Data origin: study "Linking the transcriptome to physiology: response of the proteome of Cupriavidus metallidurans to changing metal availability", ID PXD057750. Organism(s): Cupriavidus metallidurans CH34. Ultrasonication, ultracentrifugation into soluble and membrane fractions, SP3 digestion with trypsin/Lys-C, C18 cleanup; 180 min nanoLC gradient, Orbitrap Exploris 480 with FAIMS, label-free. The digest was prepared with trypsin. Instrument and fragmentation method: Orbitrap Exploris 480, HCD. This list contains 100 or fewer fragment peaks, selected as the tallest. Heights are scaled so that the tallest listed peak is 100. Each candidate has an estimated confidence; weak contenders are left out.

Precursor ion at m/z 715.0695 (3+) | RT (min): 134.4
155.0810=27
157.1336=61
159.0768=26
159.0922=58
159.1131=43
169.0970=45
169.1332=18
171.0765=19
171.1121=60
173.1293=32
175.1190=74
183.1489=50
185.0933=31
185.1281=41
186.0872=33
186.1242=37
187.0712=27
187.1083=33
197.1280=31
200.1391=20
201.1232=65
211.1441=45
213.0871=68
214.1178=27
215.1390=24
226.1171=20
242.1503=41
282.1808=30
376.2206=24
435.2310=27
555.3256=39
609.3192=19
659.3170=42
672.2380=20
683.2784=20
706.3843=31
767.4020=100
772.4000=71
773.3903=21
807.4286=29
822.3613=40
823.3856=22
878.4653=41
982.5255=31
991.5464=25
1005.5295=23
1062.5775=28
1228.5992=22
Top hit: K[Carbamidomethyl]C[Carbamidomethyl]DVVLPLVAIATPATYVR, probability 0.80; or [Carbamidomethyl]-KC[Carbamidomethyl]DVVLPLVAIATPATYVR, probability 0.05
The peaks do not settle the modification site.
Precursor neutral mass: 2142.187 Da
Peak labels, assuming the first: y1 175.12 | b7++ 435.23 | y5 609.32 | b5 659.32 | y6 706.38 | b6 772.40 | y7 807.43 | y8 878.47 | b8 982.53 | y9 991.55 | y10 1062.58